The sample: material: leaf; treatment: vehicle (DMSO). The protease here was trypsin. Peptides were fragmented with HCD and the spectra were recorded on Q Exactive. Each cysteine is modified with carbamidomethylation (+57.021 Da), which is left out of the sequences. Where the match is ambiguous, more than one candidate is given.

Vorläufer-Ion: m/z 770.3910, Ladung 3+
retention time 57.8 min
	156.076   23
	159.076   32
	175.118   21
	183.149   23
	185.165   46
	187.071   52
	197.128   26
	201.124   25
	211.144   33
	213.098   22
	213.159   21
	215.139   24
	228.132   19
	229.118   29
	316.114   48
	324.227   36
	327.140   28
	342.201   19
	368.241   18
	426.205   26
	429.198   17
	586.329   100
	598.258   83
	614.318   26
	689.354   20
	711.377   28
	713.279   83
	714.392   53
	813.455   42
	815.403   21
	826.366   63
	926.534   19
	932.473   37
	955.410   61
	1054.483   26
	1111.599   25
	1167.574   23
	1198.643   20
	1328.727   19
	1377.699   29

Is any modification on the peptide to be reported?
Nope.

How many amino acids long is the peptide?
It contains 22 residues.

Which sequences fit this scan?
* GEELFTGVVPILVELDGDVNGH, 0.99

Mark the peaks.
y1 = 156.076, y2 = 213.098, y3 = 327.140, y4 = 426.205, y6 = 598.258, y7 = 713.279, y8 = 826.366, y9 = 955.410, y10 = 1054.483, y13 = 1377.699, y13²⁺ = 689.354, b2 = 187.071, b3 = 316.114, b4 = 429.198, b9 = 932.473, a2 = 159.076, PI-CO internal = 183.149, LV-CO internal = 185.165, VP internal = 197.128, VE-CO internal = 201.124, PI internal = 211.144, LV internal = 213.159, VE internal = 229.118, PIL internal = 324.227, LVE internal = 342.201

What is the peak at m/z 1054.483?
It is y10 at m/z 1054.483: the last 10 residues (VELDGDVNGH), charge 1+.

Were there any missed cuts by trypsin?
It has none.